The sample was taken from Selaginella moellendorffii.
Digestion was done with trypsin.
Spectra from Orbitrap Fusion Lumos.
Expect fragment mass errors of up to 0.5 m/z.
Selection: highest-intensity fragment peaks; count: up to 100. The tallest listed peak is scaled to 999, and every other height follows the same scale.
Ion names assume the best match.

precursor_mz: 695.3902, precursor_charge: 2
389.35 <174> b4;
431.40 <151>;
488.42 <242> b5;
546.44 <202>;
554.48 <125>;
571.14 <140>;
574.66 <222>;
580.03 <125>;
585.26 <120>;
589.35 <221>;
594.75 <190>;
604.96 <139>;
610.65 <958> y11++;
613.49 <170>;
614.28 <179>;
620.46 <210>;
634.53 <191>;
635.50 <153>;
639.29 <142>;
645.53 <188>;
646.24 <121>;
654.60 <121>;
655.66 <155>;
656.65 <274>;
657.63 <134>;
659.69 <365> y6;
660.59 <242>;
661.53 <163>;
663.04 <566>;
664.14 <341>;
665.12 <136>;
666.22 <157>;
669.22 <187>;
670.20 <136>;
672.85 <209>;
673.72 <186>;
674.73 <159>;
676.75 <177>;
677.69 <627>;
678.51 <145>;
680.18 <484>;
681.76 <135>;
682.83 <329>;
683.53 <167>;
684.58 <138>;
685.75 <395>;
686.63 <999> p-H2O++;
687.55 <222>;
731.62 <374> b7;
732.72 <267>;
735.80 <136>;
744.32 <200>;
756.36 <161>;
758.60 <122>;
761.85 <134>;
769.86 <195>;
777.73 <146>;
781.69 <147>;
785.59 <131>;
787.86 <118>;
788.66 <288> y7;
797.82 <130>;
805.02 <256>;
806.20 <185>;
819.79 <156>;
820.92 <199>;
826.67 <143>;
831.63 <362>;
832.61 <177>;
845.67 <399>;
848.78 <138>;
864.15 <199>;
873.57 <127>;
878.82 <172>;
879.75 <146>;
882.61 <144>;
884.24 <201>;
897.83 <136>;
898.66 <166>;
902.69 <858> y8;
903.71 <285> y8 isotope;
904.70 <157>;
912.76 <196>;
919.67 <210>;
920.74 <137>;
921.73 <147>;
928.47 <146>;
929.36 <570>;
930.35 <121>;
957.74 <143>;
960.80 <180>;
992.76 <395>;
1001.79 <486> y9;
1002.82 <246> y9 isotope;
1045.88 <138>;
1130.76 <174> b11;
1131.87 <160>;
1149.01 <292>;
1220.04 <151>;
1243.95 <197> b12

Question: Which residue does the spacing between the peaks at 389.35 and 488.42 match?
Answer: Here the gap is 99.07, a match for valine (V) with its residue mass of 99.07.

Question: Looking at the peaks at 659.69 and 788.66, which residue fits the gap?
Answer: Here the gap is 128.97, a match for glutamate (E) with its residue mass of 129.04.

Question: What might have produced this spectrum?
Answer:
- AVAFVNETQGLLK: 99%

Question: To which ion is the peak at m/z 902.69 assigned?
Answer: The signal at m/z 902.69 is annotated y8: the last 8 residues (NETQGLLK), charge 1+.